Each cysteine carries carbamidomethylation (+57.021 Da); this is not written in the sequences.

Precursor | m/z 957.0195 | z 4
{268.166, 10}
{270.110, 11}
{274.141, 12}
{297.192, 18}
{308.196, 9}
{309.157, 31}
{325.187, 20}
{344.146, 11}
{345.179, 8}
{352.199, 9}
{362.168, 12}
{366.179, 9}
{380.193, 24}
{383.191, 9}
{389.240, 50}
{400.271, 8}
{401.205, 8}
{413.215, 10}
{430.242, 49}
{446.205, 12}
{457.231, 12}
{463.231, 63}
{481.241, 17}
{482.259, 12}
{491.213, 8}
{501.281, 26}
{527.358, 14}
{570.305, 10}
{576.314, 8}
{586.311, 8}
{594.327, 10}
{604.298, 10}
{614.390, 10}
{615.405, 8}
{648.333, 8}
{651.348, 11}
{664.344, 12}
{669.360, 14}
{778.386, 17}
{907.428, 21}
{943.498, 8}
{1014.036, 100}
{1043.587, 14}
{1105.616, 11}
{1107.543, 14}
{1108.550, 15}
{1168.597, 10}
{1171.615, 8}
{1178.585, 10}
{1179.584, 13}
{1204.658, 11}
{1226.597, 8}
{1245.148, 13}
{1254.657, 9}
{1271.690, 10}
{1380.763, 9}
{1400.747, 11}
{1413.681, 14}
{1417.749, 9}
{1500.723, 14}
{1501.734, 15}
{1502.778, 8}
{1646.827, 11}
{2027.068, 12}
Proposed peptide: AKLTISPDYAYGATGHPGIIPPN[+0.9840]ATLVFDVELLKLE
Reliability: low, 60%
Other candidates: AKLTISPDYAYGATGHPGIIPPNATLVFDVELLKLE at M+1 (very low, 25%)
Fragment matches (top candidate):
mz,ion
1014.036,b(20)²⁺
389.240,y(3)
527.358,b(5)
457.231,int(DVEL)
2027.068,b(20)
1646.827,b(16)
344.146,int(DVE)
1105.616,y(9)
614.390,b(6)
1168.597,b(23)²⁺
594.327,y(10)-NH3²⁺
268.166,int(PGI)
308.196,int(IPP)
1254.657,b(25)²⁺
615.405,y(5)
1171.615,y(33)³⁺
491.213,int(FDVE)
401.205,int(N[+0.9840]ATL)

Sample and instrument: The sample comes from Felis catus. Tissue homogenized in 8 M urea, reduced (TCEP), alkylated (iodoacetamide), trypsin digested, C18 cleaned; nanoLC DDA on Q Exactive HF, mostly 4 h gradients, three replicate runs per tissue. Recorded for this sample: material: brain tissue; health: healthy. Proteins were subjected to digestion with trypsin. Fragmentation by HCD; spectra measured on Q Exactive HF.